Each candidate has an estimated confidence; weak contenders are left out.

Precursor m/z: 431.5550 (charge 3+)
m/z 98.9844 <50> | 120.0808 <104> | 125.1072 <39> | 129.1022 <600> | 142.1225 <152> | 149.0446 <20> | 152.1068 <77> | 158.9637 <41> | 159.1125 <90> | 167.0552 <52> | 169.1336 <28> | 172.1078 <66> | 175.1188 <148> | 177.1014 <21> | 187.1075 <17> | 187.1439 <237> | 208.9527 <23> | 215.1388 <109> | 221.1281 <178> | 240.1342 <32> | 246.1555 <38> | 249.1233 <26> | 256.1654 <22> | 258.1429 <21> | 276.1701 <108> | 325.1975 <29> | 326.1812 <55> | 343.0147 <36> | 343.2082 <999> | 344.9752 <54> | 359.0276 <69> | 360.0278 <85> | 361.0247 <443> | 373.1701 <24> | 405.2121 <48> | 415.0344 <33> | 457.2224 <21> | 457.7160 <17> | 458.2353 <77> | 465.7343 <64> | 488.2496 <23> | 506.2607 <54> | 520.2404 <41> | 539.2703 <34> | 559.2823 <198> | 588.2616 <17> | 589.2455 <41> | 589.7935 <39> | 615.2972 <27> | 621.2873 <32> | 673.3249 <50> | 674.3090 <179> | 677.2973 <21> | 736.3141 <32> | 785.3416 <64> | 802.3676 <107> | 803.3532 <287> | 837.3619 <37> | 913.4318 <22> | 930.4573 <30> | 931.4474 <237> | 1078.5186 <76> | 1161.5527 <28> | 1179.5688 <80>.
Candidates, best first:
1) LTFKEN[+0.9840]TDPAR (confidence 0.95)
Modifications: deamidation on N6
Calculated monoisotopic mass: 1291.6408 Da
Error: +1.8 ppm
Share of listed intensity explained: 59%
Bonds covered: 10 of 10
From protein: Putative Surface associated S-layer protein (NCAV_0187, A0A2K5AP30)
Protein positions: 390-400
Peaks accounted for: imm F at 120.08, y3^2+ at 172.11, y1 at 175.12, a2 at 187.14, b2 at 215.14, internal TF-CO at 221.13, internal KE-H2O at 240.13, y2 at 246.16, internal TF at 249.12, internal KE at 258.14, internal FK at 276.17, y3-H2O at 325.20, y3-NH3 at 326.18, y3 at 343.21, internal KEN[+0.9840] at 373.17, internal FKE at 405.21, y8-H2O^2+ at 457.22, y8-NH3^2+ at 457.72, y4 at 458.24, internal TFKE at 506.26, internal FKEN[+0.9840] at 520.24, y5 at 559.28, y6 at 674.31, y7-H2O at 785.34, y7 at 803.35, y8-H2O at 913.43, y8 at 931.45, y9 at 1078.52, y10-H2O at 1161.55, y10 at 1179.57

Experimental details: The sample comes from Candidatus Nitrosocaldus cavascurensis. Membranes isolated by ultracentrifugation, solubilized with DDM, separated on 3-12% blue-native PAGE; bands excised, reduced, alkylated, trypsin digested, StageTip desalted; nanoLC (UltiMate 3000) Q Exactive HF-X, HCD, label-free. Experimental condition: material: cell membrane fraction; medium: freshwater medium with 1 mM ammonium chloride and 1 mM pyruvate; setting: bioreactor batch culture at 68 °C, pH 7.0; extract: n-dodecyl-beta-D-maltoside solubilized membrane proteins, blue-native PAGE gel bands. The protein sample was treated with trypsin for digestion. Where isotope peaks gave a fragment's charge, it was converted to its singly charged m/z.